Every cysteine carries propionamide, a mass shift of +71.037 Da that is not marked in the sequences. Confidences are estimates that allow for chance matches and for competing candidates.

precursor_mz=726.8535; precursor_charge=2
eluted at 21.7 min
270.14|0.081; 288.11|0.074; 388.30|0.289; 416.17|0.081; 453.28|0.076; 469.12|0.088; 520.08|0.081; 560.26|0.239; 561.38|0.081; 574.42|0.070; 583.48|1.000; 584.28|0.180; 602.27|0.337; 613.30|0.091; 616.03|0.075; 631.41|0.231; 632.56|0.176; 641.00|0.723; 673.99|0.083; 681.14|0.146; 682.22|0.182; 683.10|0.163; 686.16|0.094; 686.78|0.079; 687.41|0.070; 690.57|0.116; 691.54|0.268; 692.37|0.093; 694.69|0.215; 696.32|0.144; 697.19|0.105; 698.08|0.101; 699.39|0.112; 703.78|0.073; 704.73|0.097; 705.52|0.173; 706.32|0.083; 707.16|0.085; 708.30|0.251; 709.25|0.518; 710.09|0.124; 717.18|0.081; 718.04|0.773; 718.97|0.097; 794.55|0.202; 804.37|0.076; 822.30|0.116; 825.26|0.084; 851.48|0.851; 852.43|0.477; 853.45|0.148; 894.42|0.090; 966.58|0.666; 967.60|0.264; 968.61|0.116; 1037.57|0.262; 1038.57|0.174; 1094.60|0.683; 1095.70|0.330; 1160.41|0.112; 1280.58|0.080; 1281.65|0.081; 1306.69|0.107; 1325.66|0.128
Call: ATDAGADGYAGDIKK, almost certain, 99%
Modified residues: none
Molecular formula: C61H97N17O24
Precursor mass error: +2.2 ppm
Precursor neutral mass: 1451.692 Da
Ions assigned:
mz,ion
583.48,y12(2+)
851.48,y8
718.04,p-H2O(2+)
641.00,y13(2+)
1094.60,y11
966.58,y9
852.43,y8 isotope
602.27,b7
1095.70,y11 isotope
388.30,y3
691.54,y14(2+)
967.60,y9 isotope
1037.57,y10
560.26,y5
631.41,y6
794.55,y7
1038.57,y10 isotope
822.30,b9
1306.69,b14
270.14,b3-H2O
416.17,b5
561.38,y5 isotope
1281.65,y13 isotope
1280.58,y13
804.37,b9-H2O
288.11,b3

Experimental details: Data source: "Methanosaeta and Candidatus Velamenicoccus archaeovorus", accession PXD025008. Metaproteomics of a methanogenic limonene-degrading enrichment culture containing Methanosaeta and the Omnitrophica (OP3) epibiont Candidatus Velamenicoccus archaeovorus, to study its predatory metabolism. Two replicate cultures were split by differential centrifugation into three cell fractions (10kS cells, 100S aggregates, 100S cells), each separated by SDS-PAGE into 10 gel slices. The proteins were cleaved with trypsin. Spectra were recorded on LTQ Orbitrap Velos using CID fragmentation. Fragment m/z values are accurate only to about 0.5.